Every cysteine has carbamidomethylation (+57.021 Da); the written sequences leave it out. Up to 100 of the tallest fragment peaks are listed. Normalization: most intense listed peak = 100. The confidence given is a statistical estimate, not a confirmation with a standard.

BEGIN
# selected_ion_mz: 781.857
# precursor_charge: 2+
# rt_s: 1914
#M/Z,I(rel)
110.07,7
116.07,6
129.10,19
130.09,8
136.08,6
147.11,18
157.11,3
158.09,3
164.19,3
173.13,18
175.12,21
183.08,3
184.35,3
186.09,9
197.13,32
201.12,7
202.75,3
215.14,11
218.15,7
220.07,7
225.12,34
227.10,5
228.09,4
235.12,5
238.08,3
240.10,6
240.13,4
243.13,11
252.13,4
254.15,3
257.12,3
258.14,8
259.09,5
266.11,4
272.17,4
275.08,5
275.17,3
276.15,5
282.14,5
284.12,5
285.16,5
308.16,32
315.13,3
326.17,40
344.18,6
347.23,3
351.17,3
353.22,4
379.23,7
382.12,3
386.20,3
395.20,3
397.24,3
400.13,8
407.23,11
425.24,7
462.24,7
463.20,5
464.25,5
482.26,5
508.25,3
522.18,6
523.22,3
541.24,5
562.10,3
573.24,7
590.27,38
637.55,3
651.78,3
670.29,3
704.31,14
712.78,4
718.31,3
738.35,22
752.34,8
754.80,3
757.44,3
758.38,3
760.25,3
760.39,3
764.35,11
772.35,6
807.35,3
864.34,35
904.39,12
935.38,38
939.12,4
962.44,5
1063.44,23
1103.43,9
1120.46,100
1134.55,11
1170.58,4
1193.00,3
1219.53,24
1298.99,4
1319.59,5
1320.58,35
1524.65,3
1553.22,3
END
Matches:
#1 [Acetyl]-TVTVGQACNPSACR [99%]
Intensity explained: 56%; Cleavages seen: 9 of 13; Protein match: Filamin-A (FLNA, P21333); Protein positions: 471-484; Species: Homo sapiens; Observed mass: 1561.699 Da; Order taken from the database: T1-V2, P10-C13
Peak assignments: 116.07 [a1]; 157.11 [y1-H2O]; 158.09 [y1-NH3]; 173.13 [int VT-CO]; 175.12 [y1]; 186.09 [int GQ]; 201.12 [int VT]; 215.14 [a2]; 225.12 [b2-H2O]; 240.13 [int TVG-H2O]; 243.13 [b2]; 257.12 [int GQA]; 258.14 [int TVG]; 275.08 [int CN]; 285.16 [int VGQ]; 326.17 [b3-H2O]; 344.18 [b3]; 386.20 [int TVGQ]; 425.24 [b4-H2O]; 482.26 [b5-H2O]; 523.22 [y9-H2O++]; 573.24 [y5-NH3]; 590.27 [y5]; 651.78 [y12-H2O++]; 704.31 [y6]; 864.34 [y7]; 935.38 [y8]; 1063.44 [y9]; 1103.43 [y10-NH3]; 1120.46 [y10]; 1219.53 [y11]; 1320.58 [y12]

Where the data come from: The sample was sourced from Homo sapiens. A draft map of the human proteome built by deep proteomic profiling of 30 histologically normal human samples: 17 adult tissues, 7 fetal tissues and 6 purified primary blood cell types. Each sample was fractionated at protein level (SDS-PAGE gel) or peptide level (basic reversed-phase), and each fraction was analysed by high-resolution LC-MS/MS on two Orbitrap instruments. The experiment used HCD for fragmentation.